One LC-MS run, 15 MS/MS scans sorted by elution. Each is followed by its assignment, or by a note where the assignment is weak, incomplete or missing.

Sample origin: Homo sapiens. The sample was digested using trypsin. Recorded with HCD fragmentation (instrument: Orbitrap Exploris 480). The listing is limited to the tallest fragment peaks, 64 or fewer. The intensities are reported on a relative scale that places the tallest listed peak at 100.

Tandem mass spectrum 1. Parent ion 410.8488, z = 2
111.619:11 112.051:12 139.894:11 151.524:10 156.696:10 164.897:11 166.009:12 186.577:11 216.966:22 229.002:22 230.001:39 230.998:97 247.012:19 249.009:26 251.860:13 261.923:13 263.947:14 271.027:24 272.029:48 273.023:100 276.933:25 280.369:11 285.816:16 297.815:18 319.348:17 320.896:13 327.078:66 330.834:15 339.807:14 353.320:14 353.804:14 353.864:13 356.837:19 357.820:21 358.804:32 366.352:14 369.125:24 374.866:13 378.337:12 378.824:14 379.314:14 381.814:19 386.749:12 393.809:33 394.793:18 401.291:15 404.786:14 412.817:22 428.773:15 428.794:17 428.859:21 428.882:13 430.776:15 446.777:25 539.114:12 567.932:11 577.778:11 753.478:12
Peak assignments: no assignments
Leading candidate: no confident match

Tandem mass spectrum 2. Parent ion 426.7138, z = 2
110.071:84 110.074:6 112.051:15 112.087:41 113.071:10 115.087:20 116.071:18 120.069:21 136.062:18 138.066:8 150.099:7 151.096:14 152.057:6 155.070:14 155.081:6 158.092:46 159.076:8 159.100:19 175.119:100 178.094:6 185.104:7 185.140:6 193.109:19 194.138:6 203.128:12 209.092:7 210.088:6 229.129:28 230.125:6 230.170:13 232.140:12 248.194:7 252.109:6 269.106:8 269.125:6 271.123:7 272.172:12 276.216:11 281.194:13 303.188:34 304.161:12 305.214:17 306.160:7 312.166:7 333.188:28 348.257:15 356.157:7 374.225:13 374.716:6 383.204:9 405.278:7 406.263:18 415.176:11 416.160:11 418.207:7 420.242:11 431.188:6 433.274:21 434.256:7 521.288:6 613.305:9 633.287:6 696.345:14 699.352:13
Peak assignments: no assignments
Leading candidate: no peptide assigned

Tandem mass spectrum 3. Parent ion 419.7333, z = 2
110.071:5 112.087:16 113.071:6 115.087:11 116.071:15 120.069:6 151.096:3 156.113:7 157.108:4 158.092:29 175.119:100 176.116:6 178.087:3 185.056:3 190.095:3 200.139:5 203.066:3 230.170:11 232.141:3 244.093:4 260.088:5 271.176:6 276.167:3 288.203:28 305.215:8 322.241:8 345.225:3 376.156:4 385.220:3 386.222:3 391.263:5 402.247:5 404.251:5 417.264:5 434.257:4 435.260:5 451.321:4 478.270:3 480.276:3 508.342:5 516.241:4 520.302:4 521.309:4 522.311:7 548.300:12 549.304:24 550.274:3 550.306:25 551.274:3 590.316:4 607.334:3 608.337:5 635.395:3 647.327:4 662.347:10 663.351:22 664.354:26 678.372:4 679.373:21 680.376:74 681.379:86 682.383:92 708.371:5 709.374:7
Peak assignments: no assignments
Leading candidate: no confident match

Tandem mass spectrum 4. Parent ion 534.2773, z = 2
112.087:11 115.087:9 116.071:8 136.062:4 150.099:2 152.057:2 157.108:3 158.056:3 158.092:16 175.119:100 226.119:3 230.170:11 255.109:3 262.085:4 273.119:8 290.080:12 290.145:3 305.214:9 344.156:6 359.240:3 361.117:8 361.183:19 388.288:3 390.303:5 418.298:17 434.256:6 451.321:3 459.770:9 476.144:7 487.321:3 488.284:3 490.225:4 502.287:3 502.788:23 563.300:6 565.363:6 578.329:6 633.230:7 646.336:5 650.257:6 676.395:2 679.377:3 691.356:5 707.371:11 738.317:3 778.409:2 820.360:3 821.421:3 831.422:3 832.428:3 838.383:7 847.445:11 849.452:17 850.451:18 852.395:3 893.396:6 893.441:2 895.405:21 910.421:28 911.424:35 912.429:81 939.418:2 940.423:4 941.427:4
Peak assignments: no assignments
Leading candidate: unknown

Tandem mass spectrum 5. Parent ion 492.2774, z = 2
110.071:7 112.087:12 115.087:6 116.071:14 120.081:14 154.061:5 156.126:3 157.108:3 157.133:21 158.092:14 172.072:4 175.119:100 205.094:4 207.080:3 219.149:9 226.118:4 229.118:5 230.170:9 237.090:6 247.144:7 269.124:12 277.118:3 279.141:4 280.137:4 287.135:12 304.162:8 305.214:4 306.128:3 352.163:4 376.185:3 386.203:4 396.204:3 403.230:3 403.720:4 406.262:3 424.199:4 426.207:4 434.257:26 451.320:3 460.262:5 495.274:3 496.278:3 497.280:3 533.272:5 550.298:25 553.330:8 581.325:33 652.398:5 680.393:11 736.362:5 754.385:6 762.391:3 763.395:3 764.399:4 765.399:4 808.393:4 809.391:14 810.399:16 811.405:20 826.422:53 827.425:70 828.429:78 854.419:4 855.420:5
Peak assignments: no assignments
Leading candidate: no peptide assigned

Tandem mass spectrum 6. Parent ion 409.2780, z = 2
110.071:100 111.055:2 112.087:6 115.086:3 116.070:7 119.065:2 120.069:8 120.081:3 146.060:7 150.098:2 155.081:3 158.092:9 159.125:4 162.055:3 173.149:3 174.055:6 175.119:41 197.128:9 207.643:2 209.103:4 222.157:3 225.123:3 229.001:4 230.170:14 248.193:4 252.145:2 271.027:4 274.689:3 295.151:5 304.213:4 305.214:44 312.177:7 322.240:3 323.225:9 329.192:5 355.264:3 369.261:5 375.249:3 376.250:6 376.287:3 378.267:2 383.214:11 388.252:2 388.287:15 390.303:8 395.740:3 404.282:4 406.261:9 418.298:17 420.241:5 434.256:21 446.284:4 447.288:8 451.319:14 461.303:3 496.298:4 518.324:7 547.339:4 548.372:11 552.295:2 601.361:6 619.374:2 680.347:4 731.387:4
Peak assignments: no assignments
Leading candidate: unknown

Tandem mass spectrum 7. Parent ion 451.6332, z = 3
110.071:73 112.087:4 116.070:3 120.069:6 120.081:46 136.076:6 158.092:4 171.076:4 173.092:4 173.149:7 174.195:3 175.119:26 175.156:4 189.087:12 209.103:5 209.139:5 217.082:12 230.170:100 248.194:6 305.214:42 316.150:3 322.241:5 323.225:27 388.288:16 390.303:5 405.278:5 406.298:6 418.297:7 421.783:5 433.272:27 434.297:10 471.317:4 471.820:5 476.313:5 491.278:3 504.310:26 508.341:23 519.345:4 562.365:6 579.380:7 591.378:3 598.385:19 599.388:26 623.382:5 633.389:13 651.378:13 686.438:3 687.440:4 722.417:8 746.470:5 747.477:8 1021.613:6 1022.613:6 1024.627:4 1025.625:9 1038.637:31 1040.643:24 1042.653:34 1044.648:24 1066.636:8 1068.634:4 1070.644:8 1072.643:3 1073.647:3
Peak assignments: no assignments
Leading candidate: none found

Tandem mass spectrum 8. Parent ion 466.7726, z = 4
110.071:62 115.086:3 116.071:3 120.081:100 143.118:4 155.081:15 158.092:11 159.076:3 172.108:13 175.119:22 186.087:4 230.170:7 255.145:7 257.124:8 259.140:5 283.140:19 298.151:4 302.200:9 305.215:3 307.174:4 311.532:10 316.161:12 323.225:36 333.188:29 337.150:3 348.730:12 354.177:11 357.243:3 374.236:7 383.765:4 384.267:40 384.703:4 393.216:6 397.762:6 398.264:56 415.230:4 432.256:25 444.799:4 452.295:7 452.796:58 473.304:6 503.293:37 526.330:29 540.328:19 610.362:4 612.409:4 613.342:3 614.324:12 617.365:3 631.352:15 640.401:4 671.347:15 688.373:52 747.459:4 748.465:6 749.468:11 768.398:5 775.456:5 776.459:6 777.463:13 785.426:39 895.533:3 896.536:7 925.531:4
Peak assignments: no assignments
Leading candidate: unassigned

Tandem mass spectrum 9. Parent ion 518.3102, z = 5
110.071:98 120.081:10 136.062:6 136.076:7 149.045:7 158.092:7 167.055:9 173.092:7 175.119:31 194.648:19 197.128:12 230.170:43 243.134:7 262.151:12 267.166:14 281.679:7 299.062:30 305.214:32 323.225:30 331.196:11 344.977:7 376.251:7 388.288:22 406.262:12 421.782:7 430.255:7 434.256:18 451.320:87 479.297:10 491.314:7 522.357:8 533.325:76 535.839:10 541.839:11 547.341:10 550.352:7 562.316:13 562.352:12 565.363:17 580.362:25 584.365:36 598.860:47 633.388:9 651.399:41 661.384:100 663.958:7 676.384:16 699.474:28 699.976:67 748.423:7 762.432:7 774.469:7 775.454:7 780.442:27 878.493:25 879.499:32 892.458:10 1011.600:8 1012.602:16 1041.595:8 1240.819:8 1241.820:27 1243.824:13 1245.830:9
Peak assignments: no assignments
Leading candidate: no confident match

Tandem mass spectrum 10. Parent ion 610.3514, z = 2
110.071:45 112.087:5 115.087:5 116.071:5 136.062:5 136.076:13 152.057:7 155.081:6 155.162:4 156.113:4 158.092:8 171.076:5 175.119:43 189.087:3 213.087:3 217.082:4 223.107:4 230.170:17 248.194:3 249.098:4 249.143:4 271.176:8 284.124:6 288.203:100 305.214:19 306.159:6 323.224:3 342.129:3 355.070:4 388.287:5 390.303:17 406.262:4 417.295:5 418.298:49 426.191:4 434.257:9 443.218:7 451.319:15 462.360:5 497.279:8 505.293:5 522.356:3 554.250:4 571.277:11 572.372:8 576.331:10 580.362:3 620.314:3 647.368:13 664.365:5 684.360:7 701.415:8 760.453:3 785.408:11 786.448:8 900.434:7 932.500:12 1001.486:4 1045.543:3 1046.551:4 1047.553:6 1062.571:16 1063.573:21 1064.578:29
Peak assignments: 175.119 is y1 +R, 288.203 is y2 +I, 786.448 is y8, 434.257 is b1 +(tmtpro)-E, 505.293 is b2 +A, 576.331 is b3 +A, 647.368 is b4 +A, 760.453 is b5 +L, 932.500 is b7 +GD, 158.092 is y1-NH3, 271.176 is y2-NH3, 406.262 is a1, 112.087 is imm(R-NH3), 305.214 is tag ion
Leading candidate: (tmtpro)-EAAALGDIR
How sure: 0.75
Could also be: (tmtpro)-EAAAAVDIR - 0.10
Probable co-eluting peptide: (tmtpro)-IPGEETDTIQHMR/3 at m/z 610.98, with 306.159 is y2, 443.218 is y3, 571.277 is y4, 572.372 is b3, 684.360 is y5, 701.415 is b4, 785.408 is y6, 900.434 is y7, 1001.486 is y8

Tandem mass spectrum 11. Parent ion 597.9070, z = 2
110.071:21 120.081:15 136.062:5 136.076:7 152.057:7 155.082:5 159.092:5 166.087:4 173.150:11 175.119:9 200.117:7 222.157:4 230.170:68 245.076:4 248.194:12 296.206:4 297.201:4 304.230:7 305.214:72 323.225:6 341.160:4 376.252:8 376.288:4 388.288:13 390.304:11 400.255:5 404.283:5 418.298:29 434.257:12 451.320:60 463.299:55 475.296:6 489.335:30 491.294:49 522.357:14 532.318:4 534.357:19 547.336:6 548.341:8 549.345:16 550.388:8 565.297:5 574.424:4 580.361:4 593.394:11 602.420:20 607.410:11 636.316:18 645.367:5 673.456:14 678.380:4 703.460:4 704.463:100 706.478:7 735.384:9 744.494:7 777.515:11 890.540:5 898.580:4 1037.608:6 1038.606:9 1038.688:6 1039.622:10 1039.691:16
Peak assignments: no assignments
Leading candidate: no peptide assigned

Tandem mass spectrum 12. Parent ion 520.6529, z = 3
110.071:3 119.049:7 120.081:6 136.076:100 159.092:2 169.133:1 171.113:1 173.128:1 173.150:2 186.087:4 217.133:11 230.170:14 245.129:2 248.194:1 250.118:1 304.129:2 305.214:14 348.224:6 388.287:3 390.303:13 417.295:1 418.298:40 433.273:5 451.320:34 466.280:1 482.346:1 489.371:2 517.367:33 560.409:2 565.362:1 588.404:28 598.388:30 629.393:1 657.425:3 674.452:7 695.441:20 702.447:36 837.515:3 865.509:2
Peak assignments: no assignments
Leading candidate: no confident match

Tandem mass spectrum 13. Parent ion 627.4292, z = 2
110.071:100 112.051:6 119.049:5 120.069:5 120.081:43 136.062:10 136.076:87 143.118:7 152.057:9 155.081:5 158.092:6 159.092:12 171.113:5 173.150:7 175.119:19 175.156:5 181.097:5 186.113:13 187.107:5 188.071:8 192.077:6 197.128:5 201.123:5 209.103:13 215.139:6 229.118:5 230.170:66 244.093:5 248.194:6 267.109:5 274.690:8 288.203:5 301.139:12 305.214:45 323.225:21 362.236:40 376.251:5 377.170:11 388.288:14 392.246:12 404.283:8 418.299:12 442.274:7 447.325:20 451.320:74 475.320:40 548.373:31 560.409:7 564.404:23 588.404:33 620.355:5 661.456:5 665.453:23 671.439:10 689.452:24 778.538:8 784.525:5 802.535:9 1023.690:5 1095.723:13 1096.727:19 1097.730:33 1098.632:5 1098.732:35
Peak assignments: no assignments
Leading candidate: no confident match

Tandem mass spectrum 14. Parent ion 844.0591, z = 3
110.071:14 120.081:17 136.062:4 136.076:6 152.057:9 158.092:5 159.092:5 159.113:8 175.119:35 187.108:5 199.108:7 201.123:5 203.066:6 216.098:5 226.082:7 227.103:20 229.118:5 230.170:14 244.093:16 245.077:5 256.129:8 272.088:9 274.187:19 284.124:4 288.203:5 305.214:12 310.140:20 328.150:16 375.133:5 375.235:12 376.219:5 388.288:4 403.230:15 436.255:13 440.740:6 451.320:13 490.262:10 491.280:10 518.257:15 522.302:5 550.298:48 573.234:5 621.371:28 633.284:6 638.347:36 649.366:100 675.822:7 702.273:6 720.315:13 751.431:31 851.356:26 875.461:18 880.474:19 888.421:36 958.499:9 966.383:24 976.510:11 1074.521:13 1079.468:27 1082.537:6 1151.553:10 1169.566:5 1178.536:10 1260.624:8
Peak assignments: no assignments
Leading candidate: not identified

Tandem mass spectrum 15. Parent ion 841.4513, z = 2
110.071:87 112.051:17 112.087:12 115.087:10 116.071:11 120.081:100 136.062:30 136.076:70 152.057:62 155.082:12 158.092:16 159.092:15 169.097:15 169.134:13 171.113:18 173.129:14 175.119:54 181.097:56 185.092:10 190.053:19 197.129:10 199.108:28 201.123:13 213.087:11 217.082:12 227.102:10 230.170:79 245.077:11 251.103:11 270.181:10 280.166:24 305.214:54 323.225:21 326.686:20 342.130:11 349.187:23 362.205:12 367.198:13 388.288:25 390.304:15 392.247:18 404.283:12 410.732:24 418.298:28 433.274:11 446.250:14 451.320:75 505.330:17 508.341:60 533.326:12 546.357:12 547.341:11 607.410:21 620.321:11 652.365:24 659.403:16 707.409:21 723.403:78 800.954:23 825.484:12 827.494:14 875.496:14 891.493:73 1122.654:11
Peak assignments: no assignments
Leading candidate: not identified